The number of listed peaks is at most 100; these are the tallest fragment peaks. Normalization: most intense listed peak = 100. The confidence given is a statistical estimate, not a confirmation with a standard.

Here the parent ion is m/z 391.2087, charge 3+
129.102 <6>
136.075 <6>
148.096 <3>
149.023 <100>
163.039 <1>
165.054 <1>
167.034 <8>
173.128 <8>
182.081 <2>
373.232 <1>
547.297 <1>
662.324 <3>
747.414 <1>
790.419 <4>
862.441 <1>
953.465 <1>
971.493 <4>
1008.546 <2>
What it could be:
1) SLKRFDDKY (firm, 98%)
Modified residues: none | Chemical formula: C53H82N14O16 | Explained intensity: 15% | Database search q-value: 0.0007 | From protein: Signal peptidase complex subunit 2 (SPCS2, Q15005) | Position in protein: 162-170 | Species: Homo sapiens | Residues the ladder does not order: S1-L2, K3-D6
Matched peaks: 182.081 [y1], 971.493 [y7], 747.414 [b6], 862.441 [b7], 953.465 [y7-H2O], 173.128 [a2], 136.075 [Y immonium]

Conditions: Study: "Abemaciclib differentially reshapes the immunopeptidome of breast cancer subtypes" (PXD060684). The sample material stems from Homo sapiens. Experimental condition: strain: CAMA-1; material: cell line; health: breast adenocarcinoma (HR+); treatment: abemaciclib. The experiment did not involve protease digestion of the sample. Instrument used: LTQ FT.